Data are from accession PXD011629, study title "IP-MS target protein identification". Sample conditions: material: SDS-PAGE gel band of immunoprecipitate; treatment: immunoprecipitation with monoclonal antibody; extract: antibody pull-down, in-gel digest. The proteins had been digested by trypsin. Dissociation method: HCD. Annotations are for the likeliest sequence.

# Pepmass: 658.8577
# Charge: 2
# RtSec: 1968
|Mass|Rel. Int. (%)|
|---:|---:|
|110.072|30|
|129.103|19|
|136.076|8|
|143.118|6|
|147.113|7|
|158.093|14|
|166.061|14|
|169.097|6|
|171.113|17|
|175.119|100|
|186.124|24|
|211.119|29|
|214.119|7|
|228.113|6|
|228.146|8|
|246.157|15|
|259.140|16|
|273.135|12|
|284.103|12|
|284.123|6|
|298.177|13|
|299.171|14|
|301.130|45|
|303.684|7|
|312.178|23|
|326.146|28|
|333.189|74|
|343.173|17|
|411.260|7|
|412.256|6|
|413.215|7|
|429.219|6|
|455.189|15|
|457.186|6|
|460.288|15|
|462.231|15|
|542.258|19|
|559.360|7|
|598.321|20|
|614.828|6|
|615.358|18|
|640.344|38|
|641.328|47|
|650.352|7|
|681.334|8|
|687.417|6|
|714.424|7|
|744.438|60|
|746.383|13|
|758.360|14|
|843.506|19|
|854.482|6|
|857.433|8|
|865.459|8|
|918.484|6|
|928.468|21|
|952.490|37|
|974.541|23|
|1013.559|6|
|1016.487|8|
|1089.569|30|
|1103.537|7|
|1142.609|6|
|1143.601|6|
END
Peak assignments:
| m/z | ion |
|---|---|
| 175.12 | y1+ +R |
| 460.29 | y4+ +AIT |
| 559.36 | y5+ +V |
| 687.42 | y6+ +Q |
| 744.44 | y7+ +G |
| 843.51 | y8+ +V |
| 974.54 | y9+ +M |
| 1089.57 | y10+ +D |
| 228.15 | b2+ +AR |
| 343.17 | b3+ +D |
| 758.36 | b7+ |
| 857.43 | b8+ +V |
| 429.22 | b8++ |
| 928.47 | b9+ +A |
| 1142.61 | b11+ +IT |
| 158.09 | y1-NH3+ |
| 259.14 | y2-NH3+ |
| 614.83 | y11-NH3++ |
| 211.12 | b2-NH3+ |
| 326.15 | b3-NH3+ |
| 457.19 | b4-NH3+ |
| 650.35 | parent-NH3++ |
| 299.17 | internal QVA |
| 412.26 | internal QVAI |
Candidate peptides:
1. ARDMVGQVAITR (99%)
Molecular formula: C54H97N19O17S; Matched intensity: 42%; Bonds covered: 9 of 11; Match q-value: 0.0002; Taxon: Homo sapiens; Observed mass: 1315.701 Da